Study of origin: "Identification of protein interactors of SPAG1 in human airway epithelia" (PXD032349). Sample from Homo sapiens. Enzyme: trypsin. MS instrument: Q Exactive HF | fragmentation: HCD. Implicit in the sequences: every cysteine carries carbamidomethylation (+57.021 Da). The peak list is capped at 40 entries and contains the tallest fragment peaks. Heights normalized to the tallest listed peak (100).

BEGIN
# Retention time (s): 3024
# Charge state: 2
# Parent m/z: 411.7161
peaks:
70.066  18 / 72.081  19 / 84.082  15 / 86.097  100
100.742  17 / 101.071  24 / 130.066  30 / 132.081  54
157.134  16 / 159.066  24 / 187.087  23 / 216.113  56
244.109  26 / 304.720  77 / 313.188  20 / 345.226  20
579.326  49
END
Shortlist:
* GWSFGIR	0.85
* another sequence or form	0.15
Modified residues: none | Molecular formula: C39H55N11O9 | Monoisotopic mass: 821.4184 Da | Precursor error: -0.9 ppm | Bonds covered: 2 of 6 | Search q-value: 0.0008 | Protein: Ciliary microtubule associated protein 1B (CIMAP1B, A8MYP8) | Species: Homo sapiens | Precursor neutral mass: 821.418 Da
Ion assignments: L/I immonium at 86.097, a2 at 216.113, y5 at 579.326, b2 at 244.109, y3 at 345.226